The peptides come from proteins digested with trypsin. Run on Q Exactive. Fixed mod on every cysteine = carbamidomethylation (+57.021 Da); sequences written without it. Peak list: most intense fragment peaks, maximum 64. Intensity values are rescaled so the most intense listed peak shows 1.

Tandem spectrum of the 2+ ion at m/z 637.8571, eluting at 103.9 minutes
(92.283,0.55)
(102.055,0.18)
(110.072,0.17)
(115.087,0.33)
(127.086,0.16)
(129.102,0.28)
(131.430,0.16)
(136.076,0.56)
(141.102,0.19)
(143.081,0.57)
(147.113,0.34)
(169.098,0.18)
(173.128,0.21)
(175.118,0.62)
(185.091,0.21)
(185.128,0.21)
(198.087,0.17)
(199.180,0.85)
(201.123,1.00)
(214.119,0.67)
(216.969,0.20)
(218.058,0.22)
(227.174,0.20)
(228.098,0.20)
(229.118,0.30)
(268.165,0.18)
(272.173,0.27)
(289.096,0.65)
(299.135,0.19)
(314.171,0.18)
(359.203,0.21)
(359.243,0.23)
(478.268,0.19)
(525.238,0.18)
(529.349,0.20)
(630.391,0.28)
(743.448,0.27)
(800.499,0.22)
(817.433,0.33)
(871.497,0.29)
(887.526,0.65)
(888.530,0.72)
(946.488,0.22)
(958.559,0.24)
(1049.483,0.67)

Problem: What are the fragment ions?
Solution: 175.12 y1; 359.24 y3; 529.35 y5; 630.39 y6; 800.50 y8; 887.53 y9; 958.56 y10; 143.08 b2; 299.14 b4-H2O; 115.09 a2; 888.53 y9 M+1

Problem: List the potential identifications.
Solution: {"AASSASGLTGIALR": "confident"}

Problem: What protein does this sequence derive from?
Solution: 26S proteasome subunit (PSA6, B8LCY9, Thalassiosira pseudonana), residues 29 to 42.

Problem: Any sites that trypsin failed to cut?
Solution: None were missed.